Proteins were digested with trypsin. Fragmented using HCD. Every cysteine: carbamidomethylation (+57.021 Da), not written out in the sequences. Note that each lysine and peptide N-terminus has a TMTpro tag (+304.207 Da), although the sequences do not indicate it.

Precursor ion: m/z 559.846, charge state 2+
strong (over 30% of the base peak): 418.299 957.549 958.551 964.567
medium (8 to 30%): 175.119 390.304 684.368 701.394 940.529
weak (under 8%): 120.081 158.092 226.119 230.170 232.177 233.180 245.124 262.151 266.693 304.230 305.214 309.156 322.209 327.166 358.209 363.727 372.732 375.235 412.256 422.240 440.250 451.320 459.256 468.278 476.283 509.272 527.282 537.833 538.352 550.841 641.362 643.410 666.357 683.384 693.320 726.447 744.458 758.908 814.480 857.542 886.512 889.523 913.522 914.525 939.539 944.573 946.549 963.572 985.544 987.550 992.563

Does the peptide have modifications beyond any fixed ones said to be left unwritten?
None.

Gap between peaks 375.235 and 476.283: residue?
The two peaks differ by 101.048; this matches threonine (T), residue mass 101.048.

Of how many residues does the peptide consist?
7 residues long.

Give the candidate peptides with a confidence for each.
LPQTLSR
Match confidence: confident, 99%
Next best: none in contention

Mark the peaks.
158.09 is y1-NH3, 175.12 is y1, 245.12 is y2-NH3, 262.15 is y2, 305.21 is tag ion, 309.16 is int PQT-H2O, 327.17 is int PQT, 358.21 is y3-NH3, 375.24 is y3, 390.30 is a1, 418.30 is b1, 440.25 is int PQTL, 459.26 is y4-NH3, 476.28 is y4, 527.28 is int PQTLS, 550.84 is precursor-H2O++, 643.41 is b3, 683.38 is y6-H2O, 684.37 is y6-NH3, 701.39 is y6, 726.45 is b4-H2O, 744.46 is b4, 857.54 is b5, 944.57 is b6

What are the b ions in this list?
b1, b3, b4, b5 and b6.

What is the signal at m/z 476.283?
The peak at m/z 476.283 is assigned to y4, which represents the last 4 residues (TLSR), charge 1+.